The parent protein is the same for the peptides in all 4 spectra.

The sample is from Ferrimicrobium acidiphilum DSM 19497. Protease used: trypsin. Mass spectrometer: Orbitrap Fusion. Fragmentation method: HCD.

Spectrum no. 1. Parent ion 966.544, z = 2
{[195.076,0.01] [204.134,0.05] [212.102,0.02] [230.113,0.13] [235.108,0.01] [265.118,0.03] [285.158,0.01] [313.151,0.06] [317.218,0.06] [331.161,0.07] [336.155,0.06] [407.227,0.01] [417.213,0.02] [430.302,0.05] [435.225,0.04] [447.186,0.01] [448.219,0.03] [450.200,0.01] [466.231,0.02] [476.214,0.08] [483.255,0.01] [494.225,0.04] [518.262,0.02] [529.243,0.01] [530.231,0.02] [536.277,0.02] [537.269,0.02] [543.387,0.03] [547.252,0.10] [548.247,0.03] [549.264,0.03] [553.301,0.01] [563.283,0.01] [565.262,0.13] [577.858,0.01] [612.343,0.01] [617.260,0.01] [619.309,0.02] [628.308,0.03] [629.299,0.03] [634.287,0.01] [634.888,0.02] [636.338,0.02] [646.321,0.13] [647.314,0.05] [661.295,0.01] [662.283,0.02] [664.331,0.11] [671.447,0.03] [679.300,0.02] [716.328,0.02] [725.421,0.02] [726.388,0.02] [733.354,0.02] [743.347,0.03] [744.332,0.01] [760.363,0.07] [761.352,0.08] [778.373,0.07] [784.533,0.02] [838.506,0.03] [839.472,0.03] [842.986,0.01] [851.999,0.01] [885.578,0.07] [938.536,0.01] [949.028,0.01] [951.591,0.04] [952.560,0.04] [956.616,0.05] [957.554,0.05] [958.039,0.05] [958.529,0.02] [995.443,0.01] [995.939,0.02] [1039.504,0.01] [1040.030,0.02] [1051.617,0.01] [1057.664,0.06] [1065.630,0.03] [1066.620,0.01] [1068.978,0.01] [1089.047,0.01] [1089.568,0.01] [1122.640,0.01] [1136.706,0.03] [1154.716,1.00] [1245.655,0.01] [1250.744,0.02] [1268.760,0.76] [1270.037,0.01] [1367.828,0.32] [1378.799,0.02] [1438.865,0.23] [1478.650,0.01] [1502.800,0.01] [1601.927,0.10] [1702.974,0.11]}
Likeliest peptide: TQTYAVNPTATLQLLLGK
Reliability: 99%
Assignments:
mz,ion
204.134,y2+
317.218,y3+
430.302,y4+
543.387,y5+
671.447,y6+
784.533,y7+
885.578,y8+
956.616,y9+
1057.664,y10+
1154.716,y11+
577.858,y11++
1268.760,y12+
634.888,y12++
1367.828,y13+
1438.865,y14+
1601.927,y15+
1702.974,y16+
851.999,y16++
230.113,b2+
331.161,b3+
494.225,b4+
565.262,b5+
664.331,b6+
778.373,b7+
1502.800,b14+
1136.706,y11-H2O+
1250.744,y12-H2O+
842.986,y16-H2O++
212.102,b2-H2O+
313.151,b3-H2O+
476.214,b4-H2O+
547.252,b5-H2O+
646.321,b6-H2O+
760.363,b7-H2O+
761.352,b7-NH3+
466.231,a4+
537.269,a5+
636.338,a6+
958.039,p-NH3++
235.108,YA internal
265.118,TY internal
285.158,AVN internal
336.155,TYA internal
435.225,TYAV internal
448.219,YAVN internal

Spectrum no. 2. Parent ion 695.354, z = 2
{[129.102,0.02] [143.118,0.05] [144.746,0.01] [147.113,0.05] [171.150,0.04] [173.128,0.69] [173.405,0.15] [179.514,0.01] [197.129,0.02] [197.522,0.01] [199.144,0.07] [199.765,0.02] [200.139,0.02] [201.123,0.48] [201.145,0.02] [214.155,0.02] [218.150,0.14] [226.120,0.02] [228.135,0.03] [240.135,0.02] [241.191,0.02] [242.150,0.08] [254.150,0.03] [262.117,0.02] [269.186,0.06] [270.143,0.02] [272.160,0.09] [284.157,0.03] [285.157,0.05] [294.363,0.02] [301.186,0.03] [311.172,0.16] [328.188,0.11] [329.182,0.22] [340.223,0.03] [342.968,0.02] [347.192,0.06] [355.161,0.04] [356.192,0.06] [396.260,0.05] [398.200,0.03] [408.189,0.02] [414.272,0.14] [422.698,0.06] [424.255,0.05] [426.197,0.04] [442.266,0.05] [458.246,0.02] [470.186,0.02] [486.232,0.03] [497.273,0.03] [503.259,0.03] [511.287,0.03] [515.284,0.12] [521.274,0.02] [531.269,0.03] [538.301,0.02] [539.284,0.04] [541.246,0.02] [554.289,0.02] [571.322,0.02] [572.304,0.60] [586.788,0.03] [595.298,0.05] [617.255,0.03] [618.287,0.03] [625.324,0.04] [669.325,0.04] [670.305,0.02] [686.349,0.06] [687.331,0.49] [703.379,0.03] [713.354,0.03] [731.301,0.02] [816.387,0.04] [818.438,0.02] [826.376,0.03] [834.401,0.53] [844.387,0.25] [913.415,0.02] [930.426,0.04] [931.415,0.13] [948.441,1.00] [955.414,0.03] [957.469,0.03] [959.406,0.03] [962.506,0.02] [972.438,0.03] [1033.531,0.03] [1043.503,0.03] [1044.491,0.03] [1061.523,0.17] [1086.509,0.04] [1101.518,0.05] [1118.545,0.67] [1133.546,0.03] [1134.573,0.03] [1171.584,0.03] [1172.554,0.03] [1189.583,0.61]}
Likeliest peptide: SLAGLNFDGPAQ[Deamidated]AK
Reliability: 99%
Assignments:
mz,ion
147.113,y1+
218.150,y2+
347.192,y3+
515.284,y5+
572.304,y6+
687.331,y7+
834.401,y8+
948.441,y9+
1061.523,y10+
531.269,y10++
1118.545,y11+
1189.583,y12+
595.298,y12++
201.123,b2+
272.160,b3+
329.182,b4+
442.266,b5+
703.379,b7+
1172.554,b12+
129.102,y1-H2O+
200.139,y2-H2O+
669.325,y7-H2O+
670.305,y7-NH3+
816.387,y8-H2O+
930.426,y9-H2O+
931.415,y9-NH3+
1044.491,y10-NH3+
1101.518,y11-NH3+
1171.584,y12-H2O+
586.788,y12-NH3++
254.150,b3-H2O+
311.172,b4-H2O+
424.255,b5-H2O+
538.301,b6-H2O+
539.284,b6-NH3+
173.128,a2+
301.186,a4+
414.272,a5+
686.349,p-H2O++
226.120,GPA internal
228.135,LN internal
242.150,LAG internal
262.117,NF internal
285.157,GLN internal
355.161,GPAQ[Deamidated] internal
356.192,AGLN internal

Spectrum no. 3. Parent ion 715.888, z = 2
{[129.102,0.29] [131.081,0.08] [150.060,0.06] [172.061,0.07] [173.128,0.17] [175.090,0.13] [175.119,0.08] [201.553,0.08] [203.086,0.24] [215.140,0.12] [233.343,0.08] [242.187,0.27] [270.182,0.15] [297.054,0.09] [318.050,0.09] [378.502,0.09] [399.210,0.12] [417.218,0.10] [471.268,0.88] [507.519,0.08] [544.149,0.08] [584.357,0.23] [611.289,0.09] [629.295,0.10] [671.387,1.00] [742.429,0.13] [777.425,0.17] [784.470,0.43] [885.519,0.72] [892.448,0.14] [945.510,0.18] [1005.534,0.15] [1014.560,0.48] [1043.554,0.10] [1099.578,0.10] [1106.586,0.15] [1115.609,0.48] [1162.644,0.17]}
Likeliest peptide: AMLTETISIPGAAR
Reliability: 99%
Assignments:
mz,ion
175.119,y1+
471.268,y5+
584.357,y6+
671.387,y7+
784.470,y8+
885.519,y9+
1014.560,y10+
1115.609,y11+
203.086,b2+
417.218,b4+
399.210,b4-H2O+
629.295,b6-H2O+
175.090,a2+
215.140,LT internal

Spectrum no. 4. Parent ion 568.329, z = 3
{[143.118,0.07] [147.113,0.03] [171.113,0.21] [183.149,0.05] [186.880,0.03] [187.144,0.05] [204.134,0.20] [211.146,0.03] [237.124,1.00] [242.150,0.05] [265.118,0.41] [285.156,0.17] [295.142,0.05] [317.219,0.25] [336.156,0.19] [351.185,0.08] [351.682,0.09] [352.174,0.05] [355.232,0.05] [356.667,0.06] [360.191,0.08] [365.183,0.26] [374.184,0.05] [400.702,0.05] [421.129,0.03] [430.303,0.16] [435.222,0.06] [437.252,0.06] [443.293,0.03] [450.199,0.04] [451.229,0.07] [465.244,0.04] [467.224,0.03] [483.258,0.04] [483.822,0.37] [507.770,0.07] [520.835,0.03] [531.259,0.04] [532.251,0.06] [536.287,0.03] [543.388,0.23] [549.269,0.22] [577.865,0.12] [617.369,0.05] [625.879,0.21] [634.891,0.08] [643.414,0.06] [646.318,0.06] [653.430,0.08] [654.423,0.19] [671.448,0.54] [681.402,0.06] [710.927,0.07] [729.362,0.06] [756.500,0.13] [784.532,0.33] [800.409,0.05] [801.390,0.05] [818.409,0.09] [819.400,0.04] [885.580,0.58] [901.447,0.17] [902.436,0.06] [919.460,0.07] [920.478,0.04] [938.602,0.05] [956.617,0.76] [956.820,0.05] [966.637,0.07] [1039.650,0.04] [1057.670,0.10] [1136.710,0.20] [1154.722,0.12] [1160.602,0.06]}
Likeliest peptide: TYAVNPTATLQLLLGK
Reliability: 99%
Assignments:
mz,ion
147.113,y1+
204.134,y2+
317.219,y3+
430.303,y4+
543.388,y5+
671.448,y6+
784.532,y7+
885.580,y8+
443.293,y8++
956.617,y9+
1057.670,y10+
1154.722,y11+
577.865,y11++
634.891,y12++
265.118,b2+
336.156,b3+
435.222,b4+
549.269,b5+
646.318,b6+
818.409,b8+
919.460,b9+
1160.602,b11+
654.423,y6-NH3+
938.602,y9-H2O+
1039.650,y10-H2O+
1136.710,y11-H2O+
625.879,y12-H2O++
710.927,y14-H2O++
531.259,b5-H2O+
532.251,b5-NH3+
729.362,b7-H2O+
800.409,b8-H2O+
801.390,b8-NH3+
901.447,b9-H2O+
902.436,b9-NH3+
237.124,a2+
143.118,AV-CO internal
171.113,AV internal
242.150,LQ internal
285.156,AVN internal

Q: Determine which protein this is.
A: Lipoprotein LprG (FEAC_11590, A0A0D8FUR9).

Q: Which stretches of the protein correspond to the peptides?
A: AMLTETISIPGAAR (92-105), TQTYAVNPTATLQLLLGK (154-171), TYAVNPTATLQLLLGK (156-171), SLAGLNFDGPAQAK (217-230).

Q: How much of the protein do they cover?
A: 15% (46 of 305 residues).